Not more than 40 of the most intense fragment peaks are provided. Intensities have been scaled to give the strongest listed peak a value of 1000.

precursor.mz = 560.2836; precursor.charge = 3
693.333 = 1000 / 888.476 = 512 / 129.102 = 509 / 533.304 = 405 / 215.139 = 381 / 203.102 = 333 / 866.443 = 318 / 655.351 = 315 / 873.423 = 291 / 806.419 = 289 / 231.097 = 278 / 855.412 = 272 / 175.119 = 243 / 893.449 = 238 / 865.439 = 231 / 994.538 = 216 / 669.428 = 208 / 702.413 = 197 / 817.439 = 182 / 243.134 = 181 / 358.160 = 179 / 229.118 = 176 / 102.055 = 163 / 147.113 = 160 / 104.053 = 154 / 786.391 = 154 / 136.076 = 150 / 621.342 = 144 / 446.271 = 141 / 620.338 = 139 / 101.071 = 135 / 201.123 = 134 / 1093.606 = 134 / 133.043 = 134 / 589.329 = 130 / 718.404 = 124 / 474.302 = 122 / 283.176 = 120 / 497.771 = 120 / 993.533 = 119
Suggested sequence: ADRLAQMSIC(+57.02)SSLAR, probability 0.99
Mods: carbamidomethylation on C10
Explained intensity: 40%
Backbone bonds with an ion: 7 of 14
From protein: 3'(2'),5'-bisphosphate nucleotidase 1 (BPNT1, O95861)
Location: 50-64
Organism: Homo sapiens
Observed mass: 1677.829 Da
Order not shown by the fragments: A1-Q6, S12-A14
What each peak is: y6+ at 693.333; y5+ at 533.304; b6+ at 655.351; b8+ at 873.423; y7+ at 806.419; b8-H2O+ at 855.412; y1+ at 175.119; y8+ at 893.449; Imm-M at 104.053; b7+ at 786.391; y4+ at 446.271; Imm-Q at 101.071; Imm-C(cam) at 133.043

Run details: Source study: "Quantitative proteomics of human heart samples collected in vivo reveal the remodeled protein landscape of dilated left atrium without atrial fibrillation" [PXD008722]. The sample was taken from Homo sapiens. The sample: material: right atrium biopsy; clinical group: mitral valve regurgitation; fraction: 11. Digestion: trypsin. Fragment spectra were generated by HCD and measured on Q Exactive.